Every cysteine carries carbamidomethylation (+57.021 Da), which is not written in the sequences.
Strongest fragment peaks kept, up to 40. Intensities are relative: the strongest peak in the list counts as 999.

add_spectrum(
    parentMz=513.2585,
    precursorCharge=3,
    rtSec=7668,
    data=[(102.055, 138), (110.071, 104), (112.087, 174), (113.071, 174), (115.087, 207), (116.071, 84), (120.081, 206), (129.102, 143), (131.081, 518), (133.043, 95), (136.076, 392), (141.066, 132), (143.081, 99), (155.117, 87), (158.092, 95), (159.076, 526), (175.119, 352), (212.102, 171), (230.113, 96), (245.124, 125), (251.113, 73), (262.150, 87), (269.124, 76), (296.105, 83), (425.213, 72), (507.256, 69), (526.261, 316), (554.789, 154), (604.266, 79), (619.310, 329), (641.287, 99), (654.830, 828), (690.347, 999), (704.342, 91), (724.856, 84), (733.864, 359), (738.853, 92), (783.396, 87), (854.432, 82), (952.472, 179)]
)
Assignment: ASAAERPLTDTYSR [99%]
PTMs: none | Explained intensity: 81% | Bonds covered: 11 of 13 | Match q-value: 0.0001 | Neutral mass: 1536.754 Da | Order not shown by the fragments: P7-T9
Assignments: 102.055 is imm. E | 112.087 is imm. R-NH3 | 115.087 is int(AA-CO) | 131.081 is a2 | 136.076 is imm. Y | 141.066 is b2-H2O | 143.081 is int(AA) | 158.092 is y1-NH3 | 159.076 is b2 | 175.119 is y1 | 212.102 is b3-H2O | 230.113 is b3 | 245.124 is y2-NH3 | 262.150 is y2 | 425.213 is y3 | 507.256 is prec-H2O(3+) | 526.261 is y4 | 554.789 is y9(2+) | 619.310 is y10(2+) | 641.287 is y5 | 654.830 is y11(2+) | 690.347 is y12(2+) | 724.856 is y13-H2O(2+) | 733.864 is y13(2+) | 952.472 is y8

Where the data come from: Source organism: Brugia malayi. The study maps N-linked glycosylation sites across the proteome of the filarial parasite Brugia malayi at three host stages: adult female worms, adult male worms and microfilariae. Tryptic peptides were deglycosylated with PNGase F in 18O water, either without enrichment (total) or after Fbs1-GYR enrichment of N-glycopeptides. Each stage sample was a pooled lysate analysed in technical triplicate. The sample: material: whole worms; time: adult male; treatment: PNGase F deglycosylation in 18O water; extract: total tryptic peptides (no enrichment). The enzyme used for digestion was trypsin. Data were collected on Q Exactive.